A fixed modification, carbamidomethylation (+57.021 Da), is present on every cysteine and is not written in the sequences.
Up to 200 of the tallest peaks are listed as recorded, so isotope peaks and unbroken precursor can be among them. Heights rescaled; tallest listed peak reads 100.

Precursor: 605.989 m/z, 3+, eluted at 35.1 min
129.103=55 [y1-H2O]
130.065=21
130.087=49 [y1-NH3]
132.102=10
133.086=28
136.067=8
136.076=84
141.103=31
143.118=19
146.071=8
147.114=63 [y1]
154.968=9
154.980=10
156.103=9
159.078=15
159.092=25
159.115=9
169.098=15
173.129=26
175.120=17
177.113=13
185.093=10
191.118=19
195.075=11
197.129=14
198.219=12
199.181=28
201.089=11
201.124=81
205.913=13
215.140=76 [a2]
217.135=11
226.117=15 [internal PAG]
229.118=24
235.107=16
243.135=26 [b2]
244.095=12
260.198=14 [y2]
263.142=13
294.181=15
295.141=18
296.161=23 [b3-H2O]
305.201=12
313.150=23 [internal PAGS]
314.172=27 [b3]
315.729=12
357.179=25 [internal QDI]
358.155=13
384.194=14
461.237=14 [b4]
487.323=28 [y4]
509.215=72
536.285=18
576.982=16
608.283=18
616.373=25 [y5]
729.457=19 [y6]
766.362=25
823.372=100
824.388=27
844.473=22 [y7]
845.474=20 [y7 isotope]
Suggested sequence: ELAFPAGSAQDIENLIK
Reliability: 99%
Formula: C81H130N20O27
Monoisotopic mass: 1814.9414 Da
Cleavages seen: 9 of 16
Order not shown by the fragments: E1-L2, P5-Q10, N14-L15

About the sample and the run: Recorded for this sample: organism: Mus musculus; material: feces. Protein cleavage by trypsin. Spectra were acquired on Q Exactive.